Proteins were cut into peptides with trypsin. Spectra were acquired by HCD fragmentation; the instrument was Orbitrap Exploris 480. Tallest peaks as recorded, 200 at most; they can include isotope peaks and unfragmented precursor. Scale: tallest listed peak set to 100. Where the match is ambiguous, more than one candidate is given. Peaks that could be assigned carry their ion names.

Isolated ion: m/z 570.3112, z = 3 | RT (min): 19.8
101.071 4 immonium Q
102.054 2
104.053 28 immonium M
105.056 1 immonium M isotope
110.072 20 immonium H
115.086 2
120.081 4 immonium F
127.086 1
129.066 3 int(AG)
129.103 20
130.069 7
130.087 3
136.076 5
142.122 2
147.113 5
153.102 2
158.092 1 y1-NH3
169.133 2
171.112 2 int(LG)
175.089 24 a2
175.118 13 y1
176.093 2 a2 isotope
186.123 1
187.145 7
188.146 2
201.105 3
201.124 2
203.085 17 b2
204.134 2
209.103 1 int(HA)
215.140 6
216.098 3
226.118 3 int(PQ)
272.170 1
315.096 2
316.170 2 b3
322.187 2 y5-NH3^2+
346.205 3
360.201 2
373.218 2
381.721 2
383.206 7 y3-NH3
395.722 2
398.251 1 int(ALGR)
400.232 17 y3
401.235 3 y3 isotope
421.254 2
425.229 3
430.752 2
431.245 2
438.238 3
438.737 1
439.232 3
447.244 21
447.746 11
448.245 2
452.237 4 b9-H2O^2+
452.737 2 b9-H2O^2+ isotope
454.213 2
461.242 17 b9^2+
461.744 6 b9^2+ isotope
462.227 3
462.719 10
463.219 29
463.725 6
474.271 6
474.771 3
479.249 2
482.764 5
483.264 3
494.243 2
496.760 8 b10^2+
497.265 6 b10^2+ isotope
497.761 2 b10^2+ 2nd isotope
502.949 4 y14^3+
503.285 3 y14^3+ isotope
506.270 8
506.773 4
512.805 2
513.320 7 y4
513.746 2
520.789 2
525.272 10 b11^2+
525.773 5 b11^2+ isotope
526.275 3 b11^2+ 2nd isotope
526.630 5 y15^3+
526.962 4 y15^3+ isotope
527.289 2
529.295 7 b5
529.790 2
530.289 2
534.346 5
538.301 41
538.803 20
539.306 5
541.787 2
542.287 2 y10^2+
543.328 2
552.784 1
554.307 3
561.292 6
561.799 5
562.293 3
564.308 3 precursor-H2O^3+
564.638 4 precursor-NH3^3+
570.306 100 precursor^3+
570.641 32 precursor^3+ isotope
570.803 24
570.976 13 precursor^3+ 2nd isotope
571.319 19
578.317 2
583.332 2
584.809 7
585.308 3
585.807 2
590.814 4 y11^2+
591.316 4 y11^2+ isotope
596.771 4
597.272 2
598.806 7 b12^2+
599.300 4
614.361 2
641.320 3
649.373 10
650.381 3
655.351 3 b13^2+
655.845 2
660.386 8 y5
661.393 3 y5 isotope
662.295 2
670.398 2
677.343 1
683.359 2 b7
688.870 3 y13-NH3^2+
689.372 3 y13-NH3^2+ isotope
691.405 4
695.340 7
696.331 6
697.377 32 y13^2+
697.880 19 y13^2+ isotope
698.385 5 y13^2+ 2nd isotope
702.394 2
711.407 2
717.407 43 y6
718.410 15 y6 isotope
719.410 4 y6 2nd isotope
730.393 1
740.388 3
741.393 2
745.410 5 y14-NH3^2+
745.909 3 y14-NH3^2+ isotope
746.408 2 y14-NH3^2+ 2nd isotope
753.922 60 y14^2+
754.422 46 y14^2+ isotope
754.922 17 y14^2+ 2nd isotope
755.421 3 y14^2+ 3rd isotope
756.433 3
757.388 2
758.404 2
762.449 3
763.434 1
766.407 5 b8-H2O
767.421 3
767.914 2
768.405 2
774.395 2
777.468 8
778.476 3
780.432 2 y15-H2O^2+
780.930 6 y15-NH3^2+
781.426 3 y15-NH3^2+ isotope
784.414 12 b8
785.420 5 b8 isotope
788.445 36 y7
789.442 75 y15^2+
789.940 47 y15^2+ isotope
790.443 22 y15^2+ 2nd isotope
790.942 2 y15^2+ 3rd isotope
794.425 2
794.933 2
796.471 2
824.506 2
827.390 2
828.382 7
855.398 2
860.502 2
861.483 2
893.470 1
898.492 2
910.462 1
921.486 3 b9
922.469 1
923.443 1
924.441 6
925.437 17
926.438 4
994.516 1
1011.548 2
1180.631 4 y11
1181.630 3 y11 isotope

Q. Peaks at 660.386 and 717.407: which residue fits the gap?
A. The peaks are 57.021 apart, matching glycine (G) with residue mass 57.021.

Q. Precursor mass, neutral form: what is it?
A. 1707.912 Da; that is (m/z − 1.00728) times 3.

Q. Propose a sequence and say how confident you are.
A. MALGRPGTHAGFLPQR, 99%